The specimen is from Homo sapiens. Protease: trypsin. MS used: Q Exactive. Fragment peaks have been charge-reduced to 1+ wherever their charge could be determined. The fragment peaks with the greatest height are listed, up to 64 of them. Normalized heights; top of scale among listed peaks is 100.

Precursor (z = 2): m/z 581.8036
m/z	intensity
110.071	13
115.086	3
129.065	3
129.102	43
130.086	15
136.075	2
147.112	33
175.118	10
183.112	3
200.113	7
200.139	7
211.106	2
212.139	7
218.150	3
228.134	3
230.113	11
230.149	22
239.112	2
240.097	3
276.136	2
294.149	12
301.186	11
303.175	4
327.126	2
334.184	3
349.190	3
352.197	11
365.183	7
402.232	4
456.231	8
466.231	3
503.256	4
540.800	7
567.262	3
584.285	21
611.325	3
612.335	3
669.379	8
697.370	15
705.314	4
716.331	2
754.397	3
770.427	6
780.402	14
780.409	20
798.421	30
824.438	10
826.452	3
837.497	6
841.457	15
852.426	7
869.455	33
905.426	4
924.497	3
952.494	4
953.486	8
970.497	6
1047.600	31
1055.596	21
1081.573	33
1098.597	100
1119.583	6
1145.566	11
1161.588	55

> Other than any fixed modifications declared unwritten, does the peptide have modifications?
Yes, namely carbamylation on the N-terminus and oxidation on M8.

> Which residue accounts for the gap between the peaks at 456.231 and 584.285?
Between the peaks lies a gap of 128.054, matching glutamine (Q), for which the residue mass is 128.059.

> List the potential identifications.
(+43.01)-RQQQLTAM(+15.99)K 85%

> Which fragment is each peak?
m/z 129.102: y1-H2O
m/z 130.086: y1-NH3
m/z 147.112: y1
m/z 200.113: b1
m/z 230.149: y2-CH4SO
m/z 276.136: y2-H2O
m/z 294.149: y2
m/z 301.186: y3-CH4SO
m/z 349.190: b5^2
m/z 365.183: y3
m/z 402.232: y4-CH4SO
m/z 456.231: b3
m/z 466.231: y4
m/z 567.262: b4-NH3
m/z 584.285: b4
m/z 669.379: a5
m/z 697.370: b5
m/z 770.427: a6
m/z 780.409: b6-H2O
m/z 798.421: b6
m/z 841.457: a7
m/z 852.426: b7-NH3
m/z 869.455: b7
m/z 952.494: b8-CH4SO